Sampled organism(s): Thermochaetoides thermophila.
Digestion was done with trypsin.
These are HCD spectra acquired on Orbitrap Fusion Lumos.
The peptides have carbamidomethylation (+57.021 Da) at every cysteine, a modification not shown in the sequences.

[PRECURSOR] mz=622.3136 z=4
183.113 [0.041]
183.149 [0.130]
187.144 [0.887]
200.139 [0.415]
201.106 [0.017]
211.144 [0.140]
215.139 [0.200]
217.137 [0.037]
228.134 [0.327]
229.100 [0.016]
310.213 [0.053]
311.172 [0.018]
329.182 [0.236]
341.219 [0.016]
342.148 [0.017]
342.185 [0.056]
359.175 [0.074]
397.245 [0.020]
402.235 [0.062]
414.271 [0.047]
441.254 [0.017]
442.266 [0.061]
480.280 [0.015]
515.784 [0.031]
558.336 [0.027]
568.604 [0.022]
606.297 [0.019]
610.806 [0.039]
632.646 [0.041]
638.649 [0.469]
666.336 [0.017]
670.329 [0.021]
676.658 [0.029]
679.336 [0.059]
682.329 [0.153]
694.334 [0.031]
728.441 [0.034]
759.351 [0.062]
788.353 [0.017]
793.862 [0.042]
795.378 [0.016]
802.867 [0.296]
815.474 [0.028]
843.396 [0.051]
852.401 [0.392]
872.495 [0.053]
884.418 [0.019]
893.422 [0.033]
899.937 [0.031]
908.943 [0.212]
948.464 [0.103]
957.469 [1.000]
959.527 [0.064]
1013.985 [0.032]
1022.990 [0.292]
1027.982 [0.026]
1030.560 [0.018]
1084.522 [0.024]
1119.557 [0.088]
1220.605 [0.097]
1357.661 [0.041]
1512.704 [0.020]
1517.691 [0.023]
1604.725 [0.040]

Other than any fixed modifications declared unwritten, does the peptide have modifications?
No, none.

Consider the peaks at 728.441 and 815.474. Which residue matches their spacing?
The match is serine (S): gap 87.033, residue mass 87.032.

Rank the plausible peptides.
TINIMPLVSCHTCSGSGLRPGTK
ID confidence: 99%
Other contenders: none in contention

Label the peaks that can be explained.
183.149 -> internal-PL-CO; 187.144 -> a2+; 200.139 -> internal-IN-CO; 201.106 -> internal-MP-CO; 211.144 -> internal-PL; 215.139 -> b2+; 228.134 -> internal-IN; 229.100 -> internal-MP; 310.213 -> internal-PLV; 311.172 -> b3-H2O+; 329.182 -> b3+; 341.219 -> internal-INI; 342.185 -> internal-IMP; 359.175 -> internal-NIM; 397.245 -> internal-PLVS; 402.235 -> y4+; 414.271 -> a4+; 441.254 -> internal-MPLV; 442.266 -> b4+; 558.336 -> y5+; 568.604 -> y16+++; 606.297 -> y17+++; 610.806 -> y12++; 638.649 -> y18+++; 670.329 -> y13-H2O++; 679.336 -> y13++; 682.329 -> y19+++; 694.334 -> internal-PLVSCH; 728.441 -> y7+; 759.351 -> y14++; 793.862 -> y15-H2O++; 802.867 -> y15++; 815.474 -> y8+; 843.396 -> y16-H2O++; 852.401 -> y16++; 872.495 -> y9+; 899.937 -> y17-H2O++; 908.943 -> y17++; 948.464 -> y18-H2O++; 957.469 -> y18++; 959.527 -> y10+; 1013.985 -> y19-H2O++; 1022.990 -> y19++; 1119.557 -> y11+; 1220.605 -> y12+; 1357.661 -> y13+; 1517.691 -> y14+; 1604.725 -> y15+

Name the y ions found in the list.
y4, y5, y7, y8, y9, y10, y11, y12, y13, y14, y15, y16, y17, y18 and y19.

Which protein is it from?
DnaJ homolog 1, mitochondrial (CTHT_0030270, G0S3Q7, Chaetomium thermophilum), residues 195 to 217.

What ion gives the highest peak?
At m/z 957.469 the ion is y18++, which denotes the last 18 residues (PLVSCHTCSGSGLRPGTK), charge 2+.